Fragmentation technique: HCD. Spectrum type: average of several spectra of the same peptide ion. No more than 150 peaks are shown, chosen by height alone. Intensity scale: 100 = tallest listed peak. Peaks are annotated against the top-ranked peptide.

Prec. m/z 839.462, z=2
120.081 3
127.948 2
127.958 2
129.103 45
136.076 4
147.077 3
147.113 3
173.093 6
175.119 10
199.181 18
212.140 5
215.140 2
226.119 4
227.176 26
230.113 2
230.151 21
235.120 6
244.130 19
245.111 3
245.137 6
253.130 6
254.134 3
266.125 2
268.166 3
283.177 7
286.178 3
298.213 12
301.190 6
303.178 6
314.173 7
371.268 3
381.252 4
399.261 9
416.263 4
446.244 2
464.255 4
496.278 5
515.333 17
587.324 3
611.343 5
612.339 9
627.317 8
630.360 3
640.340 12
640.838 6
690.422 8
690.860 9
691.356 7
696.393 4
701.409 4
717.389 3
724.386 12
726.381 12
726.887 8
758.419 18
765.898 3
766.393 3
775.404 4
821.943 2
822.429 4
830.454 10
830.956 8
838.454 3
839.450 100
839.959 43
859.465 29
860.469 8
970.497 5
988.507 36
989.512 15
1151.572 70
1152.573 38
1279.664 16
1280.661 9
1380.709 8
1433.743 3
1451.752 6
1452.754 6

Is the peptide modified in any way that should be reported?
The answer is no.

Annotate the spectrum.
175.119 y1 +R; 303.178 y3 +GA; 416.263 y4 +I; 515.333 y5 +V; 630.360 y6 +D; 758.419 y8 +GA; 859.465 y9 +T; 988.507 y10 +E; 1151.572 y11 +Y; 1279.664 y12 +K; 640.340 y12++; 1380.709 y13 +T; 690.860 y13++; 1451.752 y14 +A; 726.381 y14++; 227.176 b2 +LL; 298.213 b3 +A; 399.261 b4 +T; 690.422 b6 +KY; 970.497 y10-H2O; 1433.743 y14-H2O; 381.252 b4-H2O; 199.181 a2; 371.268 a4; 830.454 precursor-H2O++; 173.093 internal AT; 212.140 internal TK-H2O; 230.113 internal TGA; 230.151 internal TK; 268.166 internal LAT-H2O; 283.177 internal ATK-H2O; 286.178 internal LAT; 301.190 internal ATK; 464.255 internal ATKY; 136.076 Imm-Y; 640.838 y12++ isotope; 691.356 y13++ isotope; 726.887 y14++ isotope; 830.956 precursor-H2O++ isotope; 860.469 y9 isotope; 989.512 y10 isotope; 1152.573 y11 isotope; 1280.661 y12 isotope; 1452.754 y14 isotope

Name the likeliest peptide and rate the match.
LLATKYETGADVIGAR
Reliability: confident

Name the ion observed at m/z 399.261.
Ion b4 is the peak at m/z 399.261: the first 4 residues (LLAT), charge 1+.

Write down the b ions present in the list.
b2, b3, b4 and b6.

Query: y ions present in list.
y1, y3, y4, y5, y6, y8, y9, y10, y11, y12, y13 and y14.